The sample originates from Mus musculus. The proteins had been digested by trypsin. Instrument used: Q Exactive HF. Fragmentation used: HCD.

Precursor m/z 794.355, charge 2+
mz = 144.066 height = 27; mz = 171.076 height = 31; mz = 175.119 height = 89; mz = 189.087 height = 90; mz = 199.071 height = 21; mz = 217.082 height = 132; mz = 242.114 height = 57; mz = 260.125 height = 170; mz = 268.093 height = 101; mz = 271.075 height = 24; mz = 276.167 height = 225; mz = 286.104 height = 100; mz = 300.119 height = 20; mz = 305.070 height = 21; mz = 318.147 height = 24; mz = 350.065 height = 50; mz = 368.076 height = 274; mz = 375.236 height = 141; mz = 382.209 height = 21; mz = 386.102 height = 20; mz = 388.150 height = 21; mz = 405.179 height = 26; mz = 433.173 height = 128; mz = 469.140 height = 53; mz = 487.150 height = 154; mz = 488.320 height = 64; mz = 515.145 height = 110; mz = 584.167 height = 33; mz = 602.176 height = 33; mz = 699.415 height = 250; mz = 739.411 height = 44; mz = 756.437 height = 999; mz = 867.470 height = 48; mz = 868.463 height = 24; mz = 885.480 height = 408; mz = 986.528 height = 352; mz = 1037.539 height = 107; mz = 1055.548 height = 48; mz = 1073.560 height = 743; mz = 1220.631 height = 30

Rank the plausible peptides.
1. DTC[+47.9847]FSTEGPNLVTR	probable, 90%

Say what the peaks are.
- 175.119: y1
- 189.087: a2
- 199.071: b2-H2O
- 217.082: b2
- 276.167: y2
- 350.065: b3-H2O
- 368.076: b3
- 375.236: y3
- 382.209: GPNL internal
- 386.102: C[+47.9847]FS internal
- 487.150: a4
- 488.320: y4
- 515.145: b4
- 584.167: b5-H2O
- 602.176: b5
- 699.415: y6
- 739.411: y7-NH3
- 756.437: y7
- 867.470: y8-H2O
- 885.480: y8
- 986.528: y9
- 1055.548: y10-H2O
- 1073.560: y10
- 1220.631: y11

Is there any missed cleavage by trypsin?
No site was missed.

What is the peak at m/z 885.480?
The peak at m/z 885.480 belongs to y8, i.e. the last 8 residues (EGPNLVTR), charge 1+.

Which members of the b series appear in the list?
b2, b3, b4 and b5.